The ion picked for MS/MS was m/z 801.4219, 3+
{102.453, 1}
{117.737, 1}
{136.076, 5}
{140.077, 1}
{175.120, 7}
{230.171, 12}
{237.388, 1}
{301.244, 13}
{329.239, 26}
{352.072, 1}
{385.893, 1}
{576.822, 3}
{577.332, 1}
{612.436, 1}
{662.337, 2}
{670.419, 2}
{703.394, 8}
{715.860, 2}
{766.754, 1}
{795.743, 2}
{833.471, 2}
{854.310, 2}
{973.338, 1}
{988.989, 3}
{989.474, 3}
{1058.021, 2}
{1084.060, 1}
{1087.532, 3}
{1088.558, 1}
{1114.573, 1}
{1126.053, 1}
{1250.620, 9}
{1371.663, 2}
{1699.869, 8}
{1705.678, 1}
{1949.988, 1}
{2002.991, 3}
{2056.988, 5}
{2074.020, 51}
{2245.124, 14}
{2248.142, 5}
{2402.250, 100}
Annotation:
ion	m/z
prec+	2402.250
y16+	2074.020
b1+	329.239
a1+	301.244
cleaved tag	230.171
y10+	1250.620
b12+	1699.869
y5+	703.394
y1+	175.120
y16-NH3+	2056.988
Y immonium	136.076
b7++	576.822
y15++	988.989
b5+	833.471
b15++	1058.021
b4+	670.419
prec-NH3+++	795.743
b16++	1114.573
Call: [TMT6plex]-VPPFYYRPTFSDC[Propionamide]QLLR, probability 99%
Formula: C110[13C]4H169N26[15N]O28S; Matched intensity: 83%; Backbone bonds with an ion: 8 of 16; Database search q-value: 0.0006; Source protein: ArfGAP with dual PH domains 1 (Adap1, E9PY16); Taxon: Mus musculus; Precursor neutral mass: 2401.244 Da; Order taken from the database: P3-F4, Y6-R7, P8-D12, C13-L15

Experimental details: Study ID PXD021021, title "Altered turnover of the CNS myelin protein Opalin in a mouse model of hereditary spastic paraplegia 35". Material from Mus musculus was analysed. Sample conditions: material: brain myelin; mixed conditions: wild type and FA2H knockout at 6, 13 and 17 months. Proteolysis: trypsin. Tandem mass spectra were obtained on LTQ Orbitrap Velos. Peaks come from MaxQuant's processed lists, in which most multiply charged fragments are given as 1+.